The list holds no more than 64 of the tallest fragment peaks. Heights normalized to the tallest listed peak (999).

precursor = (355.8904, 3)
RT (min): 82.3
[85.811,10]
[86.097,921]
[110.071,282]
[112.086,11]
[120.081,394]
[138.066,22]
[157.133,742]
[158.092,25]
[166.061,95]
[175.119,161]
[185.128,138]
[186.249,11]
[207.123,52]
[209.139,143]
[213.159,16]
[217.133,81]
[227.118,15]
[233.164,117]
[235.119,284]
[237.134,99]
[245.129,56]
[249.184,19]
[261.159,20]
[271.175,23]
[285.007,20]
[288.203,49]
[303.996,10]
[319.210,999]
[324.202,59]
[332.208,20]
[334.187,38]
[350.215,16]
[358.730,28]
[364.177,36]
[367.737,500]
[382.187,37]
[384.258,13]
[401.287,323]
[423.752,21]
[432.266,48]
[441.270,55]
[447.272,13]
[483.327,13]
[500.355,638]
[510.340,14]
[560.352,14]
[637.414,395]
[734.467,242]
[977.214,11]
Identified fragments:
86.10  Imm-L/I
110.07  Imm-H
112.09  Imm-R-NH3
120.08  Imm-F
157.13  a2
158.09  y1-NH3
175.12  y1
185.13  b2
207.12  int(PH-CO)
209.14  int(HV-CO)
213.16  int(VL)
217.13  int(FP-CO)
233.16  int(LF-CO)
235.12  int(PH)
237.13  int(HV)
245.13  int(FP)
261.16  int(LF)
271.18  y2-NH3
288.20  y2
319.21  y5++
332.21  y8+++
334.19  int(PHV)
350.22  precursor-NH3+++
367.74  y6++
382.19  int(FPH)
384.26  y3-NH3
401.29  y3
441.27  y7++
447.27  int(PHVL)
483.33  y4-NH3
500.36  y4
560.35  int(PHVLL)
637.41  y5
734.47  y6
Best match: ALFPHVLLR - 0.99
Modifications: none; Molecular formula: C52H84N14O10; Calculated monoisotopic mass: 1064.6495 Da; Mass error: -0.1 ppm; Share of listed intensity explained: 94%; Bond coverage: 8 of 8; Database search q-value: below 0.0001; Organism: Bacillus atrophaeus

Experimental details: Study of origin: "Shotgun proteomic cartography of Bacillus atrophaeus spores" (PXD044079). The specimen is from Bacillus atrophaeus ATCC 9372. Experimental condition: strain: ATCC 9372; material: spores; extract: SDS-PAGE single band, trypsin digest. Protease: trypsin. Instrument for these spectra: Q Exactive HF.